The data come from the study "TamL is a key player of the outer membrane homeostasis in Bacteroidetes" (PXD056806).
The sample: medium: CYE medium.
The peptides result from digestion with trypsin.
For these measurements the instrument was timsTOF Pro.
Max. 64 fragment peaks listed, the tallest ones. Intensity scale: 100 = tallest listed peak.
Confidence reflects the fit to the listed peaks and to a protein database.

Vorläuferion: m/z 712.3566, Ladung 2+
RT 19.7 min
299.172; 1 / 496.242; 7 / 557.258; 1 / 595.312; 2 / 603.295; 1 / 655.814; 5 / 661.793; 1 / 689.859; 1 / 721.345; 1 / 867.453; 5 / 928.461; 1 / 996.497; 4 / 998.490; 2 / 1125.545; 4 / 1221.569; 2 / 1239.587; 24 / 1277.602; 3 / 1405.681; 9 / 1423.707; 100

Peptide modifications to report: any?
None to report.

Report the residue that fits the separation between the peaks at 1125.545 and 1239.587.
For a gap of 114.042, the match is asparagine (N), with residue mass 114.043.

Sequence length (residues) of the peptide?
Its length is 13 residues.

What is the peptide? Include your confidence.
LANEEGSKVSFDK, probability 99%

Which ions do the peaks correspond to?
- b(3), 299.172
- y(4), 496.242
- b(5), 557.258
- y(5), 595.312
- y(12)++, 655.814
- y(8), 867.453
- y(9), 996.497
- b(10)-NH3, 998.490
- y(10), 1125.545
- y(11)-H2O, 1221.569
- y(11), 1239.587
- b(12), 1277.602
- precursor, 1423.707

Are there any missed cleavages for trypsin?
1 found, after K8.

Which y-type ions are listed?
y4, y5, y8, y9, y10, y11 and y12.

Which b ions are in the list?
b3, b5 and b12.